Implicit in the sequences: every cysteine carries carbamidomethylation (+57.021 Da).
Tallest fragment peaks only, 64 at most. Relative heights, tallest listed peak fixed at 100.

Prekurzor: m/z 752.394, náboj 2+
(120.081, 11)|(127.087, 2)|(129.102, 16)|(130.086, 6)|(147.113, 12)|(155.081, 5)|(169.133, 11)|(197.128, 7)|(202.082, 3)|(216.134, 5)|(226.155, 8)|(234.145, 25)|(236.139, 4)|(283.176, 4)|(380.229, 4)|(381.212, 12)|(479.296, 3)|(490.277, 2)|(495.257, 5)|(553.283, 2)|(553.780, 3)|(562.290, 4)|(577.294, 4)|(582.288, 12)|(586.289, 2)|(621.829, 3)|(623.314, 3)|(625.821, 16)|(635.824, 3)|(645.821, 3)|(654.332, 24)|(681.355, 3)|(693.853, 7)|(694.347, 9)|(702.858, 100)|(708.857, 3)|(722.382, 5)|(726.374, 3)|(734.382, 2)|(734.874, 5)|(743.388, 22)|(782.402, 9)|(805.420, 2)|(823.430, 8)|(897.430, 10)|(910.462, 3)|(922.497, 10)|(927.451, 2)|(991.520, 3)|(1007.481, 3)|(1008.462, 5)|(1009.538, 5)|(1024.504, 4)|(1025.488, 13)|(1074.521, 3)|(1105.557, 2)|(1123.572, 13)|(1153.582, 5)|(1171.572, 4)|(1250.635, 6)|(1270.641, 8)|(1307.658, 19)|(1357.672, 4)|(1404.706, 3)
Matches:
1. VPGPKQDTVSNFSK: 0.99
Elemental formula: C66H106N18O22; Explained intensity: 93%; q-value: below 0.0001; Species: Homo sapiens; Order not shown by the fragments: none
Annotation: 147.113 -> y1; 234.145 -> y2; 381.212 -> y3; 495.257 -> y4; 582.288 -> y5; 681.355 -> y6; 782.402 -> y7; 897.430 -> y8; 1025.488 -> y9; 1153.582 -> y10; 577.294 -> y10++; 1250.635 -> y11; 625.821 -> y11++; 1307.658 -> y12; 654.332 -> y12++; 1404.706 -> y13; 702.858 -> y13++; 197.128 -> b2; 479.296 -> b5; 722.382 -> b7; 823.430 -> b8; 922.497 -> b9; 1009.538 -> b10; 1123.572 -> b11; 562.290 -> b11++; 1270.641 -> b12; 635.824 -> b12++; 1357.672 -> b13; 129.102 -> y1-H2O; 130.086 -> y1-NH3; 216.134 -> y2-H2O; 1007.481 -> y9-H2O; 1008.462 -> y9-NH3; 645.821 -> y12-NH3++; 693.853 -> y13-H2O++; 694.347 -> y13-NH3++; 236.139 -> b3-H2O; 805.420 -> b8-H2O; 991.520 -> b10-H2O; 1105.557 -> b11-H2O; 553.283 -> b11-H2O++; 553.780 -> b11-NH3++; 169.133 -> a2; 226.155 -> a3; 743.388 -> prec-H2O++; 127.087 -> internal-PG-CO; 155.081 -> internal-PG; 202.082 -> internal-SN; 283.176 -> internal-GPK; 380.229 -> internal-PGPK; 623.314 -> internal-PGPKQD; 120.081 -> imm. F

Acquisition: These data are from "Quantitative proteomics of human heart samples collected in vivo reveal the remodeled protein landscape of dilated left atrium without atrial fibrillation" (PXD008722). organism=Homo sapiens. Sample details: material: right atrium biopsy; clinical group: mitral valve regurgitation; fraction: 6. Digestion of the proteins employed trypsin. Measured on Q Exactive (HCD).